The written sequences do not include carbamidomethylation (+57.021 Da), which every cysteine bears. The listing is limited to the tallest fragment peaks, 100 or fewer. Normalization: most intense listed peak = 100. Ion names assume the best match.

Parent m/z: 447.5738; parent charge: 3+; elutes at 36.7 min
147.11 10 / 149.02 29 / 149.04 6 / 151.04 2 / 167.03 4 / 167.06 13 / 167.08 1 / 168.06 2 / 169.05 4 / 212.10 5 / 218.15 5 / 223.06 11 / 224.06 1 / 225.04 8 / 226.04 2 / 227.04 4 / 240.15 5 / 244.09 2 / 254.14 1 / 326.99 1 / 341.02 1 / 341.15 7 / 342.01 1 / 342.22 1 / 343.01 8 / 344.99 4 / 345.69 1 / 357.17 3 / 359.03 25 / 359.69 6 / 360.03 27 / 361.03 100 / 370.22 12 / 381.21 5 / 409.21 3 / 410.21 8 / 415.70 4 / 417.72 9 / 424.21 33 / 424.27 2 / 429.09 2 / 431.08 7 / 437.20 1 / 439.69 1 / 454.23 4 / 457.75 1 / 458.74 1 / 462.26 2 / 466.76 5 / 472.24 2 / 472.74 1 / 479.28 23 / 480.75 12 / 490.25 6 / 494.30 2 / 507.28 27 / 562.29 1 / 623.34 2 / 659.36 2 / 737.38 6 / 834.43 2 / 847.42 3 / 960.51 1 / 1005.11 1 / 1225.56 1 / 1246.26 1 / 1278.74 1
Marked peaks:
147.11  y1
218.15  y2
381.21  y3
494.30  y4
623.34  y5
737.38  y6
834.43  y7
417.72  y7^2
370.22  b3
507.28  b4
254.14  b4^2
359.69  b6^2
847.42  b7
424.21  b7^2
480.75  b8^2
562.29  b9^2
409.21  y7-NH3^2
490.25  b4-NH3
415.70  b7-NH3^2
472.24  b8-NH3^2
342.22  a3
479.28  a4
341.15  int PNE
357.17  int NEL
454.23  int PNEL
Proposed peptide: RVNHPNELYAK
Conf.: almost certain
Modified residues: none; Elemental formula: C59H93N19O17; Error: -0.1 ppm; Explained intensity: 38%; Backbone bonds with an ion: 8 of 10; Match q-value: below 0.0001; Protein match: Small ribosomal subunit protein bS1 (B9G79_13300, A0A1Z3NDI2); Taxon: Bdellovibrio bacteriovorus; Order taken from the database: R1-N3

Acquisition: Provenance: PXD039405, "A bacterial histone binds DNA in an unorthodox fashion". Sample conditions: organism: Bdellovibrio bacteriovorus; material: cells; extract: whole cell extract; method: Q Exactive, HCD, 120 min gradient. The digesting enzyme was trypsin. How were the ions fragmented? By HCD.